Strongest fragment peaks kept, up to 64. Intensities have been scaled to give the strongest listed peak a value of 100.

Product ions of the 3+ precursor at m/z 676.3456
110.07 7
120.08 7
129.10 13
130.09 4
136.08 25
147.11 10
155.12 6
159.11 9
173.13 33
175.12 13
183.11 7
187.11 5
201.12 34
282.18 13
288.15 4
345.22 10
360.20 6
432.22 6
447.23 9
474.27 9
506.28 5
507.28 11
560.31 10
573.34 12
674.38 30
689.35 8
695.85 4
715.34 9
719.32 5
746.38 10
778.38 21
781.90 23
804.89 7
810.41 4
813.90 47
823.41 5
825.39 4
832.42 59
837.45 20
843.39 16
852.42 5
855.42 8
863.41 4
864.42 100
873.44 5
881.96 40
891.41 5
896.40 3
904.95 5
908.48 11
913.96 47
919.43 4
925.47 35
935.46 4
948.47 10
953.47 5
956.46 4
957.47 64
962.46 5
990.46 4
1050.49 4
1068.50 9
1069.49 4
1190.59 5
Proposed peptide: LSVTATRENM[+15.9949]AYTVEGIR
Confidence: very high
Elemental formula: C85H143N25O30S; Share of listed intensity explained: 76%; Bonds covered: 11 of 17; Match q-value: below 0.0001; From protein: Cytochrome b-c1 complex subunit 2, mitochondrial (Uqcrc2, Q9DB77); Residues: 110-127; Measured neutral mass: 2026.015 Da; Order not fixed by the main ion series: T6-M10, T13-V14, G16-I17
Peak assignments:
110.07 7 n/a
120.08 7 n/a
129.10 13 n/a
130.09 4 n/a
136.08 25 imm Y
147.11 10 n/a
155.12 6 n/a
159.11 9 internal SV-CO
173.13 33 a2
175.12 13 y1
183.11 7 b2-H2O
187.11 5 internal SV
201.12 34 b2
282.18 13 b3-H2O
288.15 4 internal SVT
345.22 10 y3
360.20 6 n/a
432.22 6 n/a
447.23 9 n/a
474.27 9 y4
506.28 5 n/a
507.28 11 n/a
560.31 10 n/a
573.34 12 n/a
674.38 30 y6
689.35 8 n/a
695.85 4 n/a
715.34 9 n/a
719.32 5 n/a
746.38 10 y13-CH4SO(2+)
778.38 21 y13(2+)
781.90 23 y14-CH4SO(2+)
804.89 7 y14-H2O(2+)
810.41 4 n/a
813.90 47 y14(2+)
823.41 5 n/a
825.39 4 n/a
832.42 59 y15-CH4SO(2+)
837.45 20 y7
843.39 16 n/a
852.42 5 n/a
855.42 8 y15-H2O(2+)
863.41 4 n/a
864.42 100 y15(2+)
873.44 5 n/a
881.96 40 y16-CH4SO(2+)
891.41 5 n/a
896.40 3 n/a
904.95 5 y16-H2O(2+)
908.48 11 y8
913.96 47 y16(2+)
919.43 4 n/a
925.47 35 y17-CH4SO(2+)
935.46 4 n/a
948.47 10 y17-H2O(2+)
953.47 5 n/a
956.46 4 n/a
957.47 64 y17(2+)
962.46 5 n/a
990.46 4 n/a
1050.49 4 n/a
1068.50 9 n/a
1069.49 4 n/a
1190.59 5 b11

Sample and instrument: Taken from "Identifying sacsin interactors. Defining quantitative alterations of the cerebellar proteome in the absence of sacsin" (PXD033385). The study's record names Homo sapiens and Mus musculus. The study asks what sacsin, the protein lost in the neurodegenerative ataxia ARSACS, does in neurons. Endogenous sacsin was immunoprecipitated from SH-SY5Y cells differentiated into neurons, with SACS knockout cells as the negative control, to find its interactors. Label-free proteomics compared cerebella of 5-month-old Sacs knockout and wild-type mice (3 each, each injected twice). The sample: strain: C57BL/6; material: cerebellum; genotype: Sacs knockout; extract: whole tissue lysate (8 M urea); method: Orbitrap Exploris 480. Cleaved with trypsin. The fragments were produced by HCD.